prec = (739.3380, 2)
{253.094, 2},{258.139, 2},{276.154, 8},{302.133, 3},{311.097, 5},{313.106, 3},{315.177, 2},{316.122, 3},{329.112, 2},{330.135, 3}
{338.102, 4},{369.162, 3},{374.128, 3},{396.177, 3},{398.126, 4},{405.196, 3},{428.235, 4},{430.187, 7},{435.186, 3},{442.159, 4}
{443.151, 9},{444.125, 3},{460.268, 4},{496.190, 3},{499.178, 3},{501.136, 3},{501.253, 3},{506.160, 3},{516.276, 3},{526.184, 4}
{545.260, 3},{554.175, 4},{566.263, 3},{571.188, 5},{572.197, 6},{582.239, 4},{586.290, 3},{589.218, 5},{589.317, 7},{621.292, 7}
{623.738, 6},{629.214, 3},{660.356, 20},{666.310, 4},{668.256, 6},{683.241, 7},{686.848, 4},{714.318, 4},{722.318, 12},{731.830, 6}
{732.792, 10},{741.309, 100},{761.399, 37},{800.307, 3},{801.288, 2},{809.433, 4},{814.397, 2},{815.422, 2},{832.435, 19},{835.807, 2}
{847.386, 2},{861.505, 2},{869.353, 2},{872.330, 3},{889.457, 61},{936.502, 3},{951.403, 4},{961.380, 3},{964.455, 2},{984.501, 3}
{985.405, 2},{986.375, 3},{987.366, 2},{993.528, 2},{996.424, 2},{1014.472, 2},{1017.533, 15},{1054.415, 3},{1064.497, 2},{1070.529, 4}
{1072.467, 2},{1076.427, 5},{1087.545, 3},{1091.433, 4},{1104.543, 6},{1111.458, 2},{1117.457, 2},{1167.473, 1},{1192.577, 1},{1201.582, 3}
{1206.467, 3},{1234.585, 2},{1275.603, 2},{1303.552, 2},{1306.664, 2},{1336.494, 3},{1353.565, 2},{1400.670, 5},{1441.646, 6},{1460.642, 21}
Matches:
1. SDGNSQGATAEAIEK [0.99]
Formula: C58H96N18O27
Monoisotopic mass: 1476.6692 Da
Mass error: -5.3 ppm
Explained intensity: 33%
Cleavages seen: 9 of 14
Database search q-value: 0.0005
Species: Mus musculus
Neutral mass: 1476.661 Da
Cleavage: one end was not made by the enzyme
Fragment matches: 258.14: y2-H2O, 276.15: y2, 302.13: internal-TAE, 374.13: b4, 443.15: b5-H2O, 460.27: y4, 572.20: b6-NH3, 589.22: b6, 589.32: y5, 629.21: b7-NH3, 660.36: y6, 761.40: y7, 800.31: b9-H2O, 801.29: b9-NH3, 832.44: y8, 872.33: b10-NH3, 889.46: y9, 1104.54: y11, 1275.60: y13

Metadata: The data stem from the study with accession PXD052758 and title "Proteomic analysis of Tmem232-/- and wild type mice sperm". The sample was prepared from Mus musculus. Sample conditions: material: sperm from caudal epididymis; time: 8 weeks old; multiplexed genotypes: Tmem232 knockout and wild type. Proteins were cut into peptides with trypsin. The mass spectrometer was timsTOF Pro. Fragments with a clear isotope pattern were recalculated as singly charged ions.